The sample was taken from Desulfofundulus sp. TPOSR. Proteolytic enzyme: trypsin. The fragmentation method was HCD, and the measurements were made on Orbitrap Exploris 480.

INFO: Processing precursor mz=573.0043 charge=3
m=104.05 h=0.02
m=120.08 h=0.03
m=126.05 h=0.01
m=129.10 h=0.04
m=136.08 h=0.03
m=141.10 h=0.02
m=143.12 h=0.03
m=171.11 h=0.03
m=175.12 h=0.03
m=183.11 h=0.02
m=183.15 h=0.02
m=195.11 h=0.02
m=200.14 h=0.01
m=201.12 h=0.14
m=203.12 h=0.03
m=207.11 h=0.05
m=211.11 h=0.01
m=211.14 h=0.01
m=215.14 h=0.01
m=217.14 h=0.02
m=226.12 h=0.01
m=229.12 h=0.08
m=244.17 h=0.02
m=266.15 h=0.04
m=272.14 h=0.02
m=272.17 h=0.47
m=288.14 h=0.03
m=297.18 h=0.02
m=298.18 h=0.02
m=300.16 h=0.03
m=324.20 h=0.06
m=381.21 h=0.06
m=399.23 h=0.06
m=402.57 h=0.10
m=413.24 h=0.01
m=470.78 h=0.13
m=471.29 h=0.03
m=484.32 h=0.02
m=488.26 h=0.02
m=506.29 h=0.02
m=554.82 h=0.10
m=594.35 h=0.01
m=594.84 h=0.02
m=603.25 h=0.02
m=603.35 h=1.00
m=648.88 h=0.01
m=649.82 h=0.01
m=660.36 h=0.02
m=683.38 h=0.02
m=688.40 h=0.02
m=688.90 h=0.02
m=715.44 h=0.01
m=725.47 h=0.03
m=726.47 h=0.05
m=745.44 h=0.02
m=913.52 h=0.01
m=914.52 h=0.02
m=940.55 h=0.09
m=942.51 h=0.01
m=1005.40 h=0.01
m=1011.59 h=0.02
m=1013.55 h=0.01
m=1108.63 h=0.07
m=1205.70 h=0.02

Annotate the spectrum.
603.35 -> y11++, 272.17 -> y2, 201.12 -> a2, 470.78 -> y8++, 554.82 -> y10++, 940.55 -> y8, 229.12 -> b2, 1108.63 -> y10, 381.21 -> b4-H2O, 324.20 -> b3-H2O, 399.23 -> b4, 266.15 -> internal PPA, 175.12 -> y1, 171.11 -> internal IG, 143.12 -> internal IG-CO, 1011.59 -> y9, 183.15 -> internal LP-CO, 688.90 -> y13++ 13C, 688.40 -> y13++, 195.11 -> internal PP, 1205.70 -> y11, 594.84 -> y11-NH3++, 104.05 -> M immonium, 506.29 -> y9++, 211.14 -> internal LP, 200.14 -> internal KA, 715.44 -> y6, 211.11 -> b2-H2O, 226.12 -> internal PQ

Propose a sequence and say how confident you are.
* EVIGLPPAPQMIKAPR (99%)

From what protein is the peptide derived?
Dissimilatory sulfite reductase alpha subunit (SAMN02745219_00872, A0A1M6D9M2, Desulfofundulus thermosubterraneus), residues 427 to 442.

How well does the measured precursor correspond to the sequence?
We calculate m/z 572.9992, so the error is +9.0 ppm.